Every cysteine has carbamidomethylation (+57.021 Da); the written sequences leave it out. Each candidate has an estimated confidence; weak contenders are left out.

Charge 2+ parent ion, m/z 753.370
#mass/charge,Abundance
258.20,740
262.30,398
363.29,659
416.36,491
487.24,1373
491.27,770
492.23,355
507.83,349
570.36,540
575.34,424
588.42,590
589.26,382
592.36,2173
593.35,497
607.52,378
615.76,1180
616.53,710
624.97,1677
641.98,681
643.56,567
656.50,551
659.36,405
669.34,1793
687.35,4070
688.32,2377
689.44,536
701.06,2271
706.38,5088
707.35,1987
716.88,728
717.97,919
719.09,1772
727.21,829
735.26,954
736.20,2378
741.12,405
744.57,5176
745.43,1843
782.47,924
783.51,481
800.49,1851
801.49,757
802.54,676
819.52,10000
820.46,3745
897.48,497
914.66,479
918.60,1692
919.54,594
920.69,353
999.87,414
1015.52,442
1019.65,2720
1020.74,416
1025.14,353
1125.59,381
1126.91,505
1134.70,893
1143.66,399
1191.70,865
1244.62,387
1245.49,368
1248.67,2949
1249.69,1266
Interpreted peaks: 819.52 (y7), 744.57 (prec-H2O++), 706.38 (y6), 687.35 (b7), 820.46 (y7 isotope), 1248.67 (y12), 1019.65 (y9), 688.32 (b7 isotope), 592.36 (y5), 707.35 (y6 isotope), 800.49 (b8), 669.34 (b7-H2O), 918.60 (y8), 624.97 (y12++), 487.24 (b5), 1249.69 (y12 isotope), 782.47 (b8-H2O), 717.97 (y13++), 1134.70 (y10), 1191.70 (y11), 491.27 (y4), 258.20 (b2), 363.29 (y3), 919.54 (y8 isotope), 588.42 (b6), 570.36 (b6-H2O), 897.48 (b9-NH3), 593.35 (y5 isotope), 783.51 (b8-H2O isotope), 1015.52 (b10), 575.34 (y5-NH3), 1020.74 (y9 isotope), 659.36 (a7), 1143.66 (b11), 262.30 (y2), 1244.62 (b12), 1125.59 (b11-H2O), 1245.49 (b12 isotope)
Top hit: AWGGDTVLNTQTSR, probability 99%
Elemental formula: C63H100N20O23
Intensity explained: 75%
Cleavages seen: 12 of 13
From protein: Phage tail protein (B2M23_11365, A0AAC9QY15)
Species: Eubacterium limosum
Order not fixed by the main ion series: S13-R14

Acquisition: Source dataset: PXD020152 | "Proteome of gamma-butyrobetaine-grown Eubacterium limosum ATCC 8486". Sampled organism(s): Eubacterium limosum. The protease used was trypsin. What were the spectra measured on? Orbitrap Fusion. MS2 resolution: low (0.5 m/z tolerance).